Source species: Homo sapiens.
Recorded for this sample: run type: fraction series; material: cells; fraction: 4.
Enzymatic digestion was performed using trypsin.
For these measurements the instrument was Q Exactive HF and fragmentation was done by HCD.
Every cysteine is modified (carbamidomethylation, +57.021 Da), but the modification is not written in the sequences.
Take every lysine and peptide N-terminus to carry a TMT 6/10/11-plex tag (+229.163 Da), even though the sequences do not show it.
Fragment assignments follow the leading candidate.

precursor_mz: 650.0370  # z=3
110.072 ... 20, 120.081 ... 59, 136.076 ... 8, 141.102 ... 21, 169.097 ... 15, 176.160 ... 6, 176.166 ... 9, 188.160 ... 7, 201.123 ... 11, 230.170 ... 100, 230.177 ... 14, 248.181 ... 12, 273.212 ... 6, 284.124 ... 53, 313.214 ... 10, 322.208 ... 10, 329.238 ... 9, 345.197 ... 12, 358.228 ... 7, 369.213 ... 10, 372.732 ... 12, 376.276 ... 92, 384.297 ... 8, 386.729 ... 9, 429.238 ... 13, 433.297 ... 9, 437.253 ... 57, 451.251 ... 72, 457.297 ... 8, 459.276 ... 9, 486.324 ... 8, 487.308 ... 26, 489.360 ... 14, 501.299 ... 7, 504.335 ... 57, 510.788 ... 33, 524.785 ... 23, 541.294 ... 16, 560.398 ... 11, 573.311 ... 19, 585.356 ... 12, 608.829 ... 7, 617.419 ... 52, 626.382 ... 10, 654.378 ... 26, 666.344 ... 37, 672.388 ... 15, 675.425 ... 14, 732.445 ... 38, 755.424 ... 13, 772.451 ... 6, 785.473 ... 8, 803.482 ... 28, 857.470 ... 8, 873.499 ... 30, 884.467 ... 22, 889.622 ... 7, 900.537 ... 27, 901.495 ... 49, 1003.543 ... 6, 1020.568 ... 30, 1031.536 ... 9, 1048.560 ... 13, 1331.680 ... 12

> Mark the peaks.
imm. F 120.081; PA-CO internal 141.102; PA internal 169.097; tag ion 230.170; PAD internal 284.124; b1 345.197; y1 376.276; b5^2+ 386.729; b6^2+ 451.251; y2-H2O 486.324; y2-NH3 487.308; b2 501.299; y2 504.335; b7^2+ 524.785; b3-NH3 541.294; b8^2+ 573.311; b9^2+ 608.829; y3 617.419; b4-NH3 654.378; b10^2+ 666.344; y4 732.445; b5-NH3 755.424; b5 772.451; y5-H2O 785.473; y5 803.482; a6 873.499; b6-NH3 884.467; y6 900.537; b6 901.495; a7 1020.568; b7-NH3 1031.536; b7 1048.560; b10 1331.680

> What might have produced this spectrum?
#1 DRGLTEFPADLQK, 99%

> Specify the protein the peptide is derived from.
Leucine-rich repeat-containing protein 57 (LRRC57, Q8N9N7), residues 23 to 35.